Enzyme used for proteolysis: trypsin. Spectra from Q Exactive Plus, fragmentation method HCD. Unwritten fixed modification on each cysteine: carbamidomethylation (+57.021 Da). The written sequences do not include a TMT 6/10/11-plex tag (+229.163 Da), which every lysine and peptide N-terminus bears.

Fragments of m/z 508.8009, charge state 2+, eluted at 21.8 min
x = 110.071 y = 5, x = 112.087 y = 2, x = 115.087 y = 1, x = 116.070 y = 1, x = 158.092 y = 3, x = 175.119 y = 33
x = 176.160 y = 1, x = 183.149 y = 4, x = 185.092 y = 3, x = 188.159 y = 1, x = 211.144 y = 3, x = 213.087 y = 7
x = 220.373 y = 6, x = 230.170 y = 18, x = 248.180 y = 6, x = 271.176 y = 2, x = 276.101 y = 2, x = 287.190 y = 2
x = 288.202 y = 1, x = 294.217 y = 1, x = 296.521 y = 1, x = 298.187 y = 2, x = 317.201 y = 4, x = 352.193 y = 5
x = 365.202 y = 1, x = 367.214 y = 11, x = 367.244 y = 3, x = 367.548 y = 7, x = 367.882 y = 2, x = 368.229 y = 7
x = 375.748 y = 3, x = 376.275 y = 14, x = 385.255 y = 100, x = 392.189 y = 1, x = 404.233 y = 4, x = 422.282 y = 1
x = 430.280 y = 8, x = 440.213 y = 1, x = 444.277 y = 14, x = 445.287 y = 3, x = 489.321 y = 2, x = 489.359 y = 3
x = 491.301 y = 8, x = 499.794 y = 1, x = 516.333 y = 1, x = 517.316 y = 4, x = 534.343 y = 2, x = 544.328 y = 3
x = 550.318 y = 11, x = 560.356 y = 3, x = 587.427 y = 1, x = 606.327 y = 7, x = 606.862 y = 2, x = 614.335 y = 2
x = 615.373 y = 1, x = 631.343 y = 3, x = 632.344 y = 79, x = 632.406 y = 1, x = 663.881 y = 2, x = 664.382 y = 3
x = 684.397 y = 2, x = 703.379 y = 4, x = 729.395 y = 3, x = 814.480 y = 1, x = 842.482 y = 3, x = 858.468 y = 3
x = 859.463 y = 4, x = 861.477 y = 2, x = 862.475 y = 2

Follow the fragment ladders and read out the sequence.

Precursor at m/z 508.8009 and 2+, hence neutral mass 1015.587 Da.

The y series is read from the C-terminus and starts from water plus a proton (19.018):
y1 175.119: +156.101 = R
y2 288.202: +113.083 = L/I
y3 385.255: +97.053 = P
Subtract the last y ion from the whole peptide (MH+): 631.34 = an unresolved gap

The b-ion series, read from the N-terminus, with a start of 1.007 (one proton):
b1 317.201: +316.194 = S with the terminal +229.16
b2 404.233: +87.032 = S
b3 517.316: +113.083 = L/I
b4 632.344: +115.028 = D
b5 729.395: +97.051 = P
b6 842.482: +113.087 = L/I
The last b ion falls 156.10 short of MH+ minus water, which corresponds to R

The peptide SSIDPIR is the match, with a theoretical mass of 1015.586 Da. The steps do not tell L from I, so the letters chosen there are not shown by the ladders.

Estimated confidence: confident, 98%
Peak annotations:
  175.12 y(1) +R
  288.20 y(2) +I
  385.26 y(3) +P
  317.20 b(1) +S
  404.23 b(2) +S
  517.32 b(3) +I
  632.34 b(4) +D
  729.40 b(5) +P
  842.48 b(6) +I
  158.09 y(1)-NH3
  271.18 y(2)-NH3
  367.24 y(3)-H2O
  368.23 y(3)-NH3
  614.34 b(4)-H2O
  489.32 a(3)
  814.48 a(6)
  499.79 precursor-H2O 2+
  183.15 PI-CO internal
  185.09 DP-CO internal
  211.14 PI internal
  213.09 DP internal
  112.09 Imm-R-NH3
  230.17 cleaved tag